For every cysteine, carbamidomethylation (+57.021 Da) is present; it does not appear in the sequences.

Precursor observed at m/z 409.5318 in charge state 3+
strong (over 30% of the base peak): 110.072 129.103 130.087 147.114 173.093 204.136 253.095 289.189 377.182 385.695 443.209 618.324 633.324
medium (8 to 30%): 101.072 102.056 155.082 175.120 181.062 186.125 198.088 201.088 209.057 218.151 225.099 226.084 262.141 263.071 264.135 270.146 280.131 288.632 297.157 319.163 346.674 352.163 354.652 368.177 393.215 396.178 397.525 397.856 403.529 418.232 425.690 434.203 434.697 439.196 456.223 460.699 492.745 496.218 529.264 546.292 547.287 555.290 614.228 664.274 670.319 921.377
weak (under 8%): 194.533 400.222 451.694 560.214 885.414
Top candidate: QNVDHSQEAAK
ID confidence: near certain
Alternative assignments: nothing close
Modifications: none | Intensity explained: 67% | Source protein: Sulfhydryl oxidase 1 (QSOX1, O00391) | Location: 421-431 | Protein's organism: Homo sapiens
Peak labels: {"147.114": "y1+ +K", "218.151": "y2+ +A", "289.189": "y3+ +A", "418.232": "y4+ +E", "546.292": "y5+ +Q", "633.324": "y6+ +S", "385.695": "y7++ +H", "885.414": "y8+ +D", "443.209": "y8++", "492.745": "y9++ +V", "129.103": "y1-H2O+", "130.087": "y1-NH3+", "400.222": "y4-H2O+", "529.264": "y5-NH3+", "377.182": "y7-NH3++", "434.203": "y8-H2O++", "434.697": "y8-NH3++", "225.099": "b2-H2O+", "226.084": "b2-NH3+", "439.196": "b4-H2O+", "288.632": "b5-H2O++", "664.274": "b6-NH3+", "396.178": "b7-H2O++", "921.377": "b8-NH3+", "460.699": "b8-H2O++", "496.218": "b9-H2O++", "101.072": "a1+", "403.529": "p-H2O+++", "173.093": "EA-CO internal", "201.088": "EA internal", "253.095": "DH internal", "352.163": "VDH internal", "102.056": "Imm-E", "110.072": "Imm-H"}

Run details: Sample source (organism): Homo sapiens. Sample conditions: material: saliva; clinical group: healthy. The sample was digested using trypsin. Which fragmentation method? HCD.